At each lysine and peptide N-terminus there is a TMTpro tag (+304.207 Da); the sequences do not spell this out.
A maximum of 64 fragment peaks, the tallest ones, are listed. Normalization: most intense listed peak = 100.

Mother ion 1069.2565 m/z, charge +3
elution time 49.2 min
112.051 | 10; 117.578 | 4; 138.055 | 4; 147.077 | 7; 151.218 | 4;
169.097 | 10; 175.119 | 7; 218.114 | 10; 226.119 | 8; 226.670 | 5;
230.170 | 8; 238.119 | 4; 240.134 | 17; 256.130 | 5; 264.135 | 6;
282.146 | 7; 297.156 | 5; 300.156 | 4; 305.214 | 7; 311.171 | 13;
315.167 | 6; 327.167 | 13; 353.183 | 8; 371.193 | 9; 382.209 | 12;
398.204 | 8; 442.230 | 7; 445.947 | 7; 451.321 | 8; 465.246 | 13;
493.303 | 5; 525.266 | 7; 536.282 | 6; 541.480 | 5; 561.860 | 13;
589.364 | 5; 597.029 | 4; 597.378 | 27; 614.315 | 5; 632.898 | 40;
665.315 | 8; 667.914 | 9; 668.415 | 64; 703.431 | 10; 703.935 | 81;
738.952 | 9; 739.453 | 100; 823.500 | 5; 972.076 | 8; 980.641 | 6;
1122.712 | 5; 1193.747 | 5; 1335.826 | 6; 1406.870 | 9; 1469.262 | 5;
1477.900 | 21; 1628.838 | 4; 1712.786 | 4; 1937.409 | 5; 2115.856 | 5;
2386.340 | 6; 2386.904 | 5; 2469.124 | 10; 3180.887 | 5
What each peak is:
- 147.077: y1+ +Q
- 218.114: y2+ +A
- 980.641: b4+
- 1122.712: b6+ +AA
- 561.860: b6++
- 1193.747: b7+ +A
- 597.378: b7++
- 632.898: b8++ +A
- 1335.826: b9+ +A
- 668.415: b9++
- 1406.870: b10+ +A
- 703.935: b10++
- 1477.900: b11+ +A
- 739.453: b11++
- 823.500: b13++ +PA
- 169.097: internal AP
- 240.134: internal AAP
- 282.146: internal PTT-H2O
- 300.156: internal PTT
- 311.171: internal AAAP
- 315.167: internal AAAT
- 371.193: internal TAPT
- 382.209: internal PAAAA
- 442.230: internal PTTAA
- 305.214: intact tag
Candidate: TKAAAAAAAAAPAAAATAPTTAATTAATAAQ [fairly high]
Formula: C125[13C]14H235N35[15N]4O46
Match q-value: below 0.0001
Species: Homo sapiens
Measured neutral mass: 3204.748 Da

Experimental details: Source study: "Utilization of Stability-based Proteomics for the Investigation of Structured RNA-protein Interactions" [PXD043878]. Organism: Homo sapiens. The sample: strain: LNCaP; material: nuclear lysate. Digest: trypsin. Tandem mass spectra were obtained on Orbitrap Exploris 480 by means of HCD fragmentation.